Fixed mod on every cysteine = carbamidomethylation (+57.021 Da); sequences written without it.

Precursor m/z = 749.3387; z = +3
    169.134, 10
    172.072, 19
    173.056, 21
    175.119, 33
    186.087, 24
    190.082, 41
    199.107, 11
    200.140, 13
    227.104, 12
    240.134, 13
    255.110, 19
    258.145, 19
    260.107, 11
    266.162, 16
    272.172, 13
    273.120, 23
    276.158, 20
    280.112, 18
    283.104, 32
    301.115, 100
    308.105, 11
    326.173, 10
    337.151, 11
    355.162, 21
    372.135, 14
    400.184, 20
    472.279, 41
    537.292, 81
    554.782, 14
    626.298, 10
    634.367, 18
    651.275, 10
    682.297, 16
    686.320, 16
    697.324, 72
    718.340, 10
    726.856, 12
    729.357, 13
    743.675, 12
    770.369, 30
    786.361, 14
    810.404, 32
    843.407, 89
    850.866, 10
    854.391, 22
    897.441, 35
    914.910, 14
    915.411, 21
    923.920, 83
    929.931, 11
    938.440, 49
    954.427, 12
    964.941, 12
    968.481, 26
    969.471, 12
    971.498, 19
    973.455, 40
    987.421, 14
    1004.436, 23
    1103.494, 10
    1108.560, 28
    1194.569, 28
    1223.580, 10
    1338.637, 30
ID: N[Deamidated]GQVCFSTQDHKPCNPVEK
Chance of being right: 0.95
Other possibilities: none close
Modified residues: deamidation on N1
Formula: C93H144N28O33S2
Calculated monoisotopic mass: 2244.9892 Da
Error: +2.3 ppm
Share of listed intensity explained: 50%
Cleavages seen: 11 of 18
Source protein: Protein phosphatase 1B (Ppm1b, P36993)
Protein positions: 159-177
Organism: Mus musculus
Order taken from the database: N1-G2, C5-F6, T8-Q9, P13-N15, P16-V17, E18-K19
Annotation:
b2 173.056
int GQ 186.087
y2-H2O 258.145
int VC 260.107
int HK 266.162
a3 273.120
y2 276.158
int CF-CO 280.112
b3-H2O 283.104
b3 301.115
int CF 308.105
int PVE 326.173
int PCN 372.135
b4 400.184
y4 472.279
y9²⁺ 554.782
y12-NH3²⁺ 718.340
y12²⁺ 726.856
p-NH3³⁺ 743.675
y13²⁺ 770.369
y7 843.407
y15-H2O²⁺ 914.910
y15-NH3²⁺ 915.411
y15²⁺ 923.920
y16-NH3²⁺ 964.941
y8 971.498
y16²⁺ 973.455
y9 1108.560
y10 1223.580

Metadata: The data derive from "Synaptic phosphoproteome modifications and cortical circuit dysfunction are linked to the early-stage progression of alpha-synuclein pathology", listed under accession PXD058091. Origin (species): Mus musculus. Sample details: strain: C57; material: sensorimotor cortex homogenate; treatment: alpha-synuclein preformed fibrils; time: 3 months post-injection; extract: phosphopeptide enrichment (PolyMAC). Enzyme: trypsin. Mass spectrometer Orbitrap Fusion Lumos, fragmentation HCD.